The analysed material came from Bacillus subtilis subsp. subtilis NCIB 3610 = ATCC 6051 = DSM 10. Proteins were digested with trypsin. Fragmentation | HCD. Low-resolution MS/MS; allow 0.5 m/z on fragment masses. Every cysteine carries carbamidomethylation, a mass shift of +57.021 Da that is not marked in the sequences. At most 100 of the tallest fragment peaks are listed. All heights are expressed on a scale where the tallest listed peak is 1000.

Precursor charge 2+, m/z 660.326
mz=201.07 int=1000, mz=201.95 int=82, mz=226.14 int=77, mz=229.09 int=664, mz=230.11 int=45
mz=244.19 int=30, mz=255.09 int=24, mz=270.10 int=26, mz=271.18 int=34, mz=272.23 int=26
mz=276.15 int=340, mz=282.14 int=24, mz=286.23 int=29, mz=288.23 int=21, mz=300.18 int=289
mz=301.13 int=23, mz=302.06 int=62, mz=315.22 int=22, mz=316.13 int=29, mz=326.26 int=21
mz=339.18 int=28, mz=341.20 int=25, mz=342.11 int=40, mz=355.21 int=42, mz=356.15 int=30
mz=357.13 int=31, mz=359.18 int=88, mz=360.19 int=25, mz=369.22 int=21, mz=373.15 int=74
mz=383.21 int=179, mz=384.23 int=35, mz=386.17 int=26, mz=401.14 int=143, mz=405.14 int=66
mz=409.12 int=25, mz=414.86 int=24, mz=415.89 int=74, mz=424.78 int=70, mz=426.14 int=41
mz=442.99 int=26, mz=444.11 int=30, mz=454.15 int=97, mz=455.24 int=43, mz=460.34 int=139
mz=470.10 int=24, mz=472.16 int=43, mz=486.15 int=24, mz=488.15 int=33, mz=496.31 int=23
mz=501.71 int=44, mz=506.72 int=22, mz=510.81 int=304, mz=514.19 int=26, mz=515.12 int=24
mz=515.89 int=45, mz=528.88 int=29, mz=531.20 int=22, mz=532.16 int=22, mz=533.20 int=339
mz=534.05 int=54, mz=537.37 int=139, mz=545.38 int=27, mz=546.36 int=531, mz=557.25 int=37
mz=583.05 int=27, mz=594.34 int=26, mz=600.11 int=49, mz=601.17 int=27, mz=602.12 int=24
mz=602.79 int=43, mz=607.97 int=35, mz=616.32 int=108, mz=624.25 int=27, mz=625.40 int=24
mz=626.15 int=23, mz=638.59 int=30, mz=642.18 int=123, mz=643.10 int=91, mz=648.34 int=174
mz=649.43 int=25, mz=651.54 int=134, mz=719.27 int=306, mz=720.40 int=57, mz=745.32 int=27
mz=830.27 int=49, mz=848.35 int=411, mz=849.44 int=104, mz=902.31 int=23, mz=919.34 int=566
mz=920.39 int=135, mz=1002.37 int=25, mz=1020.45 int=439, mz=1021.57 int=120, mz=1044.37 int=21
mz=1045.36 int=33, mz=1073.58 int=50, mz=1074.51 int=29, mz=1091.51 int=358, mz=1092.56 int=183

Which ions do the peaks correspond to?
276.15  y2+
405.14  y3+
533.20  y4+
648.34  y5+
719.27  y6+
848.35  y7+
919.34  y8+
460.34  y8++
1020.45  y9+
510.81  y9++
1091.51  y10+
546.36  y10++
229.09  b2+
300.18  b3+
401.14  b4+
472.16  b5+
1044.37  b10+
537.37  y10-H2O++
282.14  b3-H2O+
383.21  b4-H2O+
454.15  b5-H2O+
201.07  a2+
373.15  a4+
651.54  parent-H2O++
384.23  b4-H2O+ 13C
534.05  y4+ 13C
649.43  y5+ 13C
720.40  y6+ 13C
849.44  y7+ 13C
920.39  y8+ 13C
1021.57  y9+ 13C
1092.56  y10+ 13C

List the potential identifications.
* DIATAEADKETR	confident